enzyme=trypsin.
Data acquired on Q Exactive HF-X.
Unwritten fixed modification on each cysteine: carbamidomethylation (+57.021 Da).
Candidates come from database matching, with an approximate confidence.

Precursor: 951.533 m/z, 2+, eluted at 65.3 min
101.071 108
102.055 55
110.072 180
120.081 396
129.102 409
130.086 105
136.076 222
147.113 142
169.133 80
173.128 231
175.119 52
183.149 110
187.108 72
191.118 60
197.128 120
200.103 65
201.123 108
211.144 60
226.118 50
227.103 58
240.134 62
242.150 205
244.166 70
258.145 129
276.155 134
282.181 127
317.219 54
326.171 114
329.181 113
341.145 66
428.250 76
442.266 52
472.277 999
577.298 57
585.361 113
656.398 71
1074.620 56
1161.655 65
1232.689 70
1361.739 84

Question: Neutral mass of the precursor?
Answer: 1901.051 Da, which is the difference m/z − 1.00728 multiplied by 2.

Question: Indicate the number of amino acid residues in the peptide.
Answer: 18 residues in total.

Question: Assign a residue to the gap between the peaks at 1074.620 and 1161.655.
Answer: It works out to 87.035, which fits serine (S) (residue mass 87.032).

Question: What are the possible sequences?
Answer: VSIQLEASSAFLAIPVEK (confidence 0.99)

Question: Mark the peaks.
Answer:
m/z 147.113: y1
m/z 276.155: y2
m/z 472.277: y4
m/z 585.361: y5
m/z 656.398: y6
m/z 1074.620: y10
m/z 1161.655: y11
m/z 1232.689: y12
m/z 1361.739: y13
m/z 187.108: b2
m/z 428.250: b4
m/z 129.102: y1-H2O
m/z 130.086: y1-NH3
m/z 258.145: y2-H2O
m/z 282.181: b3-H2O
m/z 169.133: int. PV-CO
m/z 173.128: int. SI-CO
m/z 183.149: int. IP-CO
m/z 197.128: int. PV
m/z 201.123: int. SI
m/z 211.144: int. IP
m/z 242.150: int. IQ
m/z 326.171: int. PVE
m/z 329.181: int. SIQ
m/z 442.266: int. SIQL
m/z 101.071: imm Q
m/z 102.055: imm E
m/z 120.081: imm F

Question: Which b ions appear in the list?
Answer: b2 and b4.

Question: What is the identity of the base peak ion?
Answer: mz=472.277; ion=y4; description=the last 4 residues (PVEK), charge 1+